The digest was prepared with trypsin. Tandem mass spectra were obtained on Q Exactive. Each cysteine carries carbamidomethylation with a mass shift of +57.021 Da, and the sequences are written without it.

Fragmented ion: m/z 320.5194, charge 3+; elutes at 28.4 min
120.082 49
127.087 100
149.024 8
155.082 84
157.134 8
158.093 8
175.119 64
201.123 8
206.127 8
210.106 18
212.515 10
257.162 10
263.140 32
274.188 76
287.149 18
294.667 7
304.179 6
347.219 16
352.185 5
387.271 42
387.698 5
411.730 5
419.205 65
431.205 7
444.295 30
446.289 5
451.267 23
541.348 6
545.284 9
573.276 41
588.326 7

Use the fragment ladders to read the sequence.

The precursor ion at m/z 320.5194 carries charge 3+, so its neutral mass is 958.536 Da.

y fragments, read from the C-terminus, starting with one water and one proton (19.018):
y1 175.119: +156.101 = R
y2 274.188: +99.069 = V
y3 387.271: +113.083 = L/I
y4 444.295: +57.024 = G
y5 541.348: +97.053 = P
MH+ exceeds the last y ion by 418.20, corresponding to a stretch that the mass alone does not identify

Stepping through the b ions from the N-terminus, beginning from a proton (1.007):
b2 304.179: +303.172 = a gap, perhaps F + R
b3 419.205: +115.026 = D
b5 573.276: +154.071 = a gap, perhaps G + P
Taking water and the last b ion from MH+ leaves 368.26 = a stretch that the mass alone does not identify

Sequence with mass gaps: <gap 303.172>DPGLVR. I and L are not distinguished.

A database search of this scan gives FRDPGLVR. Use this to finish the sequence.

303.172: FR, 303.170 by calculation
Calculated mass 958.535 Da; observed 958.536 Da.

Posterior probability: 99%
Interpreted peaks:
mz,ion
175.119,y1
274.188,y2
387.271,y3
444.295,y4
541.348,y5
304.179,b2
419.205,b3
210.106,b3 2+
573.276,b5
158.093,y1-NH3
257.162,y2-NH3
287.149,b2-NH3
545.284,a5
127.087,internal PG-CO
155.082,internal PG
120.082,immonium F